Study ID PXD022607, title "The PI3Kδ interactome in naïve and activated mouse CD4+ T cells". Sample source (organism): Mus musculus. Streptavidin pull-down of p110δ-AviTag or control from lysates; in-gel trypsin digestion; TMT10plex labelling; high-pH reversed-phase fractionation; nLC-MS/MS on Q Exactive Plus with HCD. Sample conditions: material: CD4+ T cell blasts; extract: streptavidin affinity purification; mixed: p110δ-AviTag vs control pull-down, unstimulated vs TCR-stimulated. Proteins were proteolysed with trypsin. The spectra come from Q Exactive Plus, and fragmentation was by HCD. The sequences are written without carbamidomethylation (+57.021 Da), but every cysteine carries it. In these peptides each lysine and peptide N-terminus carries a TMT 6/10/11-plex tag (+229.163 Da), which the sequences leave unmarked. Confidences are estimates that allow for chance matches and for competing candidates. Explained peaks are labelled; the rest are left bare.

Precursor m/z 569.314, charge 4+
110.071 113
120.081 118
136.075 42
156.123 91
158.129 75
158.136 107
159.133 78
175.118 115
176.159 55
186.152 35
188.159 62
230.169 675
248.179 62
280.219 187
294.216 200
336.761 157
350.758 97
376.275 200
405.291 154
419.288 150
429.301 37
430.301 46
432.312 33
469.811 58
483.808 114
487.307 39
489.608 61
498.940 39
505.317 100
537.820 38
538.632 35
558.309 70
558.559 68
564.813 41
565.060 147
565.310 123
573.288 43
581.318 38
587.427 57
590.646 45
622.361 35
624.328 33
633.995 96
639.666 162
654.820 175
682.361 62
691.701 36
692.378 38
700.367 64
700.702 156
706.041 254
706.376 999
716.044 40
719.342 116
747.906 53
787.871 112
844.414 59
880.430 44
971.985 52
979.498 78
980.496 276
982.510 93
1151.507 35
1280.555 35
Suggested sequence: unidentified